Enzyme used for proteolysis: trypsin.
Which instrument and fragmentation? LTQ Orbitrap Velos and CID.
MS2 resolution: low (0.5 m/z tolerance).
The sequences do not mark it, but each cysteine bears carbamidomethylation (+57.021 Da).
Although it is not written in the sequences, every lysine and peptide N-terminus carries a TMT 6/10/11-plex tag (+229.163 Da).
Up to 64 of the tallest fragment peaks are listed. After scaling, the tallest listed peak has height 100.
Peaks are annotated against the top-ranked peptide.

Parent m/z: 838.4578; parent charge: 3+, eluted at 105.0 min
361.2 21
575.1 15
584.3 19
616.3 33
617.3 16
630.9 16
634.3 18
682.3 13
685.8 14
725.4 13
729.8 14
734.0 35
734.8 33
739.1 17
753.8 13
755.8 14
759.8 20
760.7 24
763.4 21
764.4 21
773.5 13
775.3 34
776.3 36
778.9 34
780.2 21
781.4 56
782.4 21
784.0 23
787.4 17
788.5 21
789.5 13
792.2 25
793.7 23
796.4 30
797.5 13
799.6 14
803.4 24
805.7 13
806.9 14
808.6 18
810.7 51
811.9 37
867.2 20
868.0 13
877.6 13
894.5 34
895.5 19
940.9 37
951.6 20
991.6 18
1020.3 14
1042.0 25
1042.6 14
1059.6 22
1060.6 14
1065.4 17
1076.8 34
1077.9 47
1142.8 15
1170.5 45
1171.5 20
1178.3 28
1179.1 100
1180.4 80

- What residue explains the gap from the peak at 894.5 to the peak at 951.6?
  gap=57.1; residue=glycine (G); residue mass=57.0

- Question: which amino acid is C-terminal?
  Arginine, symbol R.

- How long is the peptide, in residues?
  18 residues long.

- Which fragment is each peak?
    361.2 b1
  575.1 b9-18(2+)
  634.3 b4 or b10(2+)
  763.4 b5-18
  781.4 b5
  782.4 b5 isotope
  810.7 y12(2+)
  867.2 y13(2+)
  894.5 b6
  895.5 b6 isotope
  940.9 y14(2+)
  951.6 b7
  1042.0 y16(2+)
  1059.6 y6-17
  1060.6 y6-17 isotope
  1065.4 b8
  1076.8 y6
  1170.5 b17(2+)

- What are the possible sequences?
  MATTFIGNTTAVQETWKR
P(correct): 0.99
Could also be: none

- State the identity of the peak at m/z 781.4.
  What appears at m/z 781.4 is b5, namely the first 5 residues (MATTF), charge 1+.